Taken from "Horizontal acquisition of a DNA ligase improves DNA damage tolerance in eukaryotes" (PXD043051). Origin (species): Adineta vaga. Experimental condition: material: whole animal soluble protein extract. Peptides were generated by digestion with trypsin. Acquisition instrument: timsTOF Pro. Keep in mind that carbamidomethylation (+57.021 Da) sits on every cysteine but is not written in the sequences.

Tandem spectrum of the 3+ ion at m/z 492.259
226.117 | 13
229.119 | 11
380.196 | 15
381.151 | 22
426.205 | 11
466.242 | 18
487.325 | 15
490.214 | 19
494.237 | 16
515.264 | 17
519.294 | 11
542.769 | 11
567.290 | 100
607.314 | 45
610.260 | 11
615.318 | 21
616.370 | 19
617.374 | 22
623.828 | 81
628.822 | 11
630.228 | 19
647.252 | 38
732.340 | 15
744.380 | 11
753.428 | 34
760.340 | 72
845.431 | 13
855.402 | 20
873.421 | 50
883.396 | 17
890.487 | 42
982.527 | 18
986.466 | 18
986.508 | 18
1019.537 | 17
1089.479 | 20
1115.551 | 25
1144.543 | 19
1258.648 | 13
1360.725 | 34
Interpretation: DLINEHHELINK
Assignment confidence: 0.99
Modifications: none; Formula: C64H103N19O21; Backbone bonds with an ion: 7 of 11; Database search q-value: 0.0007; Observed mass: 1473.755 Da; Order not shown by the fragments: D1-L2, L9-K12
Peak assignments: 567.290 = y9^2+, 623.828 = y10^2+, 890.487 = y7, 753.428 = y6, 381.151 = internal-NEH, 615.318 = y10-NH3^2+, 616.370 = y5, 1019.537 = y8, 494.237 = internal-INEH, 487.325 = y4, 380.196 = internal-HEL, 229.119 = b2